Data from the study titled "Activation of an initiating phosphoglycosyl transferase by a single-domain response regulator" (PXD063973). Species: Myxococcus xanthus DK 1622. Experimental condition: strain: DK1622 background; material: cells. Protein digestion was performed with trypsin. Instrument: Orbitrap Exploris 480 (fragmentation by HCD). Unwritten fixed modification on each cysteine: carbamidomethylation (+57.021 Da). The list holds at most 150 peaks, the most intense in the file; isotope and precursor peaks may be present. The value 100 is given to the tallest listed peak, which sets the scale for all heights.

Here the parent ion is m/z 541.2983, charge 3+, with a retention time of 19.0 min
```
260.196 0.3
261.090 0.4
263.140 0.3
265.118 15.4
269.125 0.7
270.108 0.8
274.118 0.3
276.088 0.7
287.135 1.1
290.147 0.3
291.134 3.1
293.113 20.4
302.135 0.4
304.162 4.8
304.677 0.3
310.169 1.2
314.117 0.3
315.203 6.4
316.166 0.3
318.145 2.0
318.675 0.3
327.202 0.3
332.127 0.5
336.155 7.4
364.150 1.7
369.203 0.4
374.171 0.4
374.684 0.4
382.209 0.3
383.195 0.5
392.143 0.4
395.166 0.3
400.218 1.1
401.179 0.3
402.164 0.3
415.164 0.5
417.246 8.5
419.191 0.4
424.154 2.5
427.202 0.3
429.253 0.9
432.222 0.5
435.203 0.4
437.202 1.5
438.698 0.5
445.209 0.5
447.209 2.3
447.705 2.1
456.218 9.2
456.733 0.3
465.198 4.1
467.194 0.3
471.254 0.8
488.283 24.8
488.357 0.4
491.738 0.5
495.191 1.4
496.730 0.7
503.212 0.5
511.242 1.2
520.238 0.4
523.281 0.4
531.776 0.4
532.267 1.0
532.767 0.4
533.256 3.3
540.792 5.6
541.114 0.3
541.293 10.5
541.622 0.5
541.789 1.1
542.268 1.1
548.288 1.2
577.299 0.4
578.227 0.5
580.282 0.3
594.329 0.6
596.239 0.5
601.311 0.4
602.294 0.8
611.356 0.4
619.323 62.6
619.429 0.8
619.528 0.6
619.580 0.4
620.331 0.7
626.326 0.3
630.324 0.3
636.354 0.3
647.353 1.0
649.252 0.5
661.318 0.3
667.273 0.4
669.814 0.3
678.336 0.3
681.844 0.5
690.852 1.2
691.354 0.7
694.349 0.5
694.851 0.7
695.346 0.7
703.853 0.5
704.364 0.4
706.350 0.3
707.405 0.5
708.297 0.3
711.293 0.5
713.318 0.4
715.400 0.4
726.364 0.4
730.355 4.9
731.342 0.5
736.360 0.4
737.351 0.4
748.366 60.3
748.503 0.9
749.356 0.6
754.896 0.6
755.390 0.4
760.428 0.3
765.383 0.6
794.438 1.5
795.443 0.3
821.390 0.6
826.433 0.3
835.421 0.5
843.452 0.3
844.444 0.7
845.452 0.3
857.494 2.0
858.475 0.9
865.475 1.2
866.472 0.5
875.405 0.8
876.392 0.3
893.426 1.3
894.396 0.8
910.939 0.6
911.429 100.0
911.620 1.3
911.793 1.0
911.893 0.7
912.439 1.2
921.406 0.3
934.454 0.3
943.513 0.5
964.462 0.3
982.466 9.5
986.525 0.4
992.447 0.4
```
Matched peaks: 287.14 = y2-NH3, 304.16 = y2, 318.68 = b6(2+), 374.68 = b7-NH3(2+), 383.20 = b7(2+), 395.17 = int. EGAH, 429.25 = y7(2+), 435.20 = y3, 541.29 = precursor(3+), 541.62 = precursor(3+) iso1, 548.29 = y4, 619.32 = b6-NH3, 626.33 = y11(2+), 630.32 = y5-NH3, 636.35 = b6, 647.35 = y5, 681.84 = y12-H2O(2+), 690.85 = y12(2+), 691.35 = y12(2+) iso1, 748.37 = b7-NH3, 754.90 = y13(2+), 765.38 = b7, 857.49 = y7, 986.53 = y8
Best match: LKEGAHEPLVLMER
Certainty: fairly high, 85%
Other candidates: none
Elemental formula: C71H120N20O21S
Precursor mass error: +4.5 ppm
Backbone bonds with an ion: 9 of 13
Source protein: histidine kinase (MXAN_6865, Q1CX91)
Measured neutral mass: 1620.873 Da
Likely co-fragmented peptide: TAYEMALER/2 at m/z 542.26, with 336.16 = b3, 417.25 = y3, 465.20 = b4, 488.28 = y4, 596.24 = b5, 667.27 = b6, 911.43 = y7, 982.47 = y8